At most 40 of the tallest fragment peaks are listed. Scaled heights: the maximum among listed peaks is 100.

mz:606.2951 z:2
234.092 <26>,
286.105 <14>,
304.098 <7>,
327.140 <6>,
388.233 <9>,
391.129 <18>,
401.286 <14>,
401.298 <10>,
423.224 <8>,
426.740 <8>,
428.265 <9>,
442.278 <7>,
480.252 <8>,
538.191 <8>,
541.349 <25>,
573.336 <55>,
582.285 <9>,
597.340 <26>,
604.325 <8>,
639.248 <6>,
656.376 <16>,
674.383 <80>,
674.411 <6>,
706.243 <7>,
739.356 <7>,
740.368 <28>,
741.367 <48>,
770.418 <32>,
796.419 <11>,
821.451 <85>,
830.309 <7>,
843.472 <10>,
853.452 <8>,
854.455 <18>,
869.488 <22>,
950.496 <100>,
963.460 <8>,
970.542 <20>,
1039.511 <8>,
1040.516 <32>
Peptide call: SC[Propionamide]EFTGDILR
P(correct): 99%
Runners-up: nothing close
Modifications: propionamide on C2
Formula: C51H82N14O18S
Intensity explained: 50%
Bonds covered: 5 of 9
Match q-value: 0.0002
Specificity: one end was not made by the enzyme
Order taken from the database: S1-C2, G6-D7, I8-R10
Peak assignments:
ion	m/z
a2	234.092
internal C[Propionamide]E	304.098
b3	391.129
y3	401.286
b4	538.191
y5	573.336
b5	639.248
y6-H2O	656.376
y6	674.383
y7	821.451
y8	950.496

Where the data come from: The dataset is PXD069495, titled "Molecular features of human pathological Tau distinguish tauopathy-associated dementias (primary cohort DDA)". Sampled organism(s): Homo sapiens. The sample: material: cerebral cortex; clinical group: Alzheimer disease; extract: sarkosyl-insoluble fraction. Proteolytic enzyme: trypsin. Instrument = timsTOF Pro.